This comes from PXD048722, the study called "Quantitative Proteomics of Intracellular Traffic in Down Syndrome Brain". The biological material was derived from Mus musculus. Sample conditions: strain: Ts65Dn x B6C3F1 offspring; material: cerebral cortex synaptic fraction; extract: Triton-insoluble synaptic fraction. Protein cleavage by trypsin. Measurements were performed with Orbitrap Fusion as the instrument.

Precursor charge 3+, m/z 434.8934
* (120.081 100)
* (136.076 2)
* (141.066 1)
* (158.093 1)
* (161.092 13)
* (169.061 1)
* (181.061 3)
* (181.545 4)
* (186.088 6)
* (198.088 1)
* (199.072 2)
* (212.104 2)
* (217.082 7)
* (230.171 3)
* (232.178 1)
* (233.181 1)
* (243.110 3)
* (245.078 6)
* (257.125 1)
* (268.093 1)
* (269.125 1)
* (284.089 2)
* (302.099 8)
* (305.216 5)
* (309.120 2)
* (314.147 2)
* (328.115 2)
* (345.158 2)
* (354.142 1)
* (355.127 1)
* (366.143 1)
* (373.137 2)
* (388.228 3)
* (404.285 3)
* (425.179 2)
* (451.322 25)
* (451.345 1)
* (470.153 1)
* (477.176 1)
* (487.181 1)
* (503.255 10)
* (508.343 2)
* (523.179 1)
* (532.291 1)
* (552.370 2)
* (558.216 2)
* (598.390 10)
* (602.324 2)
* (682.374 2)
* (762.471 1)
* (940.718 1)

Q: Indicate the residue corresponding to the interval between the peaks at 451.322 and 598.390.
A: Gap of 147.068 observed, consistent with residue mass 147.068 for phenylalanine (F).

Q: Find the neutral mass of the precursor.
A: The m/z less the proton mass (1.00728), all multiplied by 3, is 1301.658 Da.

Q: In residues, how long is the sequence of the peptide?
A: 9 amino acid residues.

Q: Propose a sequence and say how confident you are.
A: DEGANAFFK(tmtpro) (confident)

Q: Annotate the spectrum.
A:
120.081: immonium F
158.093: int. AN-CO
186.088: int. AN
217.082: a2
243.110: int. GAN
245.078: b2
257.125: int. ANA
284.089: b3-H2O
302.099: b3
305.216: whole tag
314.147: int. GANA
355.127: b4-H2O
373.137: b4
451.322: y1
470.153: b5-NH3
487.181: b5
558.216: b6
598.390: y2

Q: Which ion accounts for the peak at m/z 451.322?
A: Peak m/z 451.322 -> y1: the last residue (K), charge 1+.

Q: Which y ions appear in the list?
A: y1 and y2.